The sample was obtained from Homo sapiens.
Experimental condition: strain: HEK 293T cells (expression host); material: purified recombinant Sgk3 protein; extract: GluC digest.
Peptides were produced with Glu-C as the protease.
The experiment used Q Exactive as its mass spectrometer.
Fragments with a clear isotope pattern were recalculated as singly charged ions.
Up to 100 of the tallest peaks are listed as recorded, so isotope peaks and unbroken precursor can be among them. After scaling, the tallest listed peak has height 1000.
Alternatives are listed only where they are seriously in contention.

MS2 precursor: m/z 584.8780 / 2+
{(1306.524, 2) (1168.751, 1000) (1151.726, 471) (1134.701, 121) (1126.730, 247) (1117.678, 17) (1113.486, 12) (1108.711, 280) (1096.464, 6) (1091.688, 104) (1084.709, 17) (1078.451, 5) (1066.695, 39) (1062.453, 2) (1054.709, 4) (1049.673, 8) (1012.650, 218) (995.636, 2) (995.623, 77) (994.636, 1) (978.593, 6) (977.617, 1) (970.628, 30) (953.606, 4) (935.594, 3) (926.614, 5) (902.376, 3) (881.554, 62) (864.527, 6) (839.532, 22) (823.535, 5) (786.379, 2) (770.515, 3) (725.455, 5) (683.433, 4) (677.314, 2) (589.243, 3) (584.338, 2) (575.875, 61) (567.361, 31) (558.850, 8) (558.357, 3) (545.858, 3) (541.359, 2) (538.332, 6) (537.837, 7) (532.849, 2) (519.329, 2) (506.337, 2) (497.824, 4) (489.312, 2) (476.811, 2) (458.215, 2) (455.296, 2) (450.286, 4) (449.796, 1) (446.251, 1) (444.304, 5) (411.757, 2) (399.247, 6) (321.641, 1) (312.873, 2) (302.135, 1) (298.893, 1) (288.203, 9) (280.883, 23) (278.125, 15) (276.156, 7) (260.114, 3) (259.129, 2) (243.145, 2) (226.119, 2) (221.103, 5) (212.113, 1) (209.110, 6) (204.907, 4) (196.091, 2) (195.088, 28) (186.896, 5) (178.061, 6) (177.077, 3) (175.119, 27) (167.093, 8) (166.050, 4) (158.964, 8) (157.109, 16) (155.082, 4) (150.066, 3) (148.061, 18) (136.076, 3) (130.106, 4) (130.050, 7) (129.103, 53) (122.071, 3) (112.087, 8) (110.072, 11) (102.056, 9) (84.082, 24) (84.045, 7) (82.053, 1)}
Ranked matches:
  NKRAVRRLR (possible)
Precursor neutral mass: 1167.741 Da
Assigned peaks:
84.082: Imm-K-NH3
112.087: Imm-R-NH3
157.109: y1-H2O
175.119: y1
226.119: b2-NH3
243.145: b2
288.203: y2
399.247: b3
444.304: y3
455.296: y7-NH3++
489.312: b8-NH3++
497.824: b8++
575.875: precursor-H2O++
725.455: b6
770.515: y6
864.527: b7-NH3
881.554: b7
926.614: y7
977.617: b8-NH3
994.636: b8
1054.709: y8
1168.751: precursor